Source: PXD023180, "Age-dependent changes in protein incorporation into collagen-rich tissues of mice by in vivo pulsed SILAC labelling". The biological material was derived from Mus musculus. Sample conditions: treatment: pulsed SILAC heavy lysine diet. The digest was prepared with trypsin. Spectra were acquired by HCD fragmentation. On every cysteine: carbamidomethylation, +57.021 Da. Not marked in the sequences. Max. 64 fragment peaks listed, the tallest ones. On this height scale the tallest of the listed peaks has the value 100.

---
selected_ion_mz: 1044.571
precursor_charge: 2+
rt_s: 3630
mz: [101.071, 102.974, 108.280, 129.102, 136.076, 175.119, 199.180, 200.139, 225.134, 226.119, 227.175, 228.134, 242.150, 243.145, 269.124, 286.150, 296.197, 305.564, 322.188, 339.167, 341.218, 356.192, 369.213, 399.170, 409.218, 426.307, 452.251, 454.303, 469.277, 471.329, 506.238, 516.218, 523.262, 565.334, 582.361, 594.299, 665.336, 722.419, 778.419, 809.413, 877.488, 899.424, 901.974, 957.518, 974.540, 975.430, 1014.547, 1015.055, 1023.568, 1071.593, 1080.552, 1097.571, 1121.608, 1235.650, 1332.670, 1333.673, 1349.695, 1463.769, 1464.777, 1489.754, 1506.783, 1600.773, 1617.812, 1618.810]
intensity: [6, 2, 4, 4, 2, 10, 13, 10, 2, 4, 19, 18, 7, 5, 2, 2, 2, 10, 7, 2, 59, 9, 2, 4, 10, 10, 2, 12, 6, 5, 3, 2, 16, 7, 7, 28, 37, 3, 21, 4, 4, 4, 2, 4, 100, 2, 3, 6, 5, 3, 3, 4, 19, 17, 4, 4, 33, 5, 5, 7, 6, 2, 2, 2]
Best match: LLNLQR(+0.98)NNFPVLAANSFR
Probability correct: 90%
Modifications: citrullination on R6 | Formula: C94H150N28O26 | Theoretical neutral mass: 2087.1276 Da | Matched intensity: 85% | Cleavages seen: 16 of 17 | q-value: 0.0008 | Residues whose order the peaks leave open: none
Annotated peaks:
| m/z | ion |
|---|---|
| 101.071 | imm Q |
| 175.119 | y(1) |
| 199.180 | a(2) |
| 200.139 | int. LN-CO |
| 227.175 | b(2) |
| 228.134 | int. LN |
| 242.150 | int. LQ |
| 286.150 | int. QR(+0.98) |
| 322.188 | y(2) |
| 341.218 | b(3) |
| 356.192 | int. NLQ |
| 409.218 | y(3) |
| 426.307 | a(4) |
| 454.303 | b(4) |
| 469.277 | int. LNLQ |
| 506.238 | y(4)-NH3 |
| 523.262 | y(4) |
| 565.334 | b(5)-NH3 |
| 582.361 | b(5) |
| 594.299 | y(5) |
| 665.336 | y(6) |
| 722.419 | b(6)-NH3 |
| 778.419 | y(7) |
| 809.413 | y(14)-NH3²⁺ |
| 877.488 | y(8) |
| 957.518 | b(17)²⁺ |
| 974.540 | y(9) |
| 1097.571 | b(9)-NH3 |
| 1121.608 | y(10) |
| 1235.650 | y(11) |
| 1332.670 | y(12)-NH3 |
| 1333.673 | y(12)-NH3 isotope |
| 1349.695 | y(12) |
| 1489.754 | y(13)-NH3 |
| 1506.783 | y(13) |
| 1617.812 | y(14)-NH3 |
| 1618.810 | y(14)-NH3 isotope |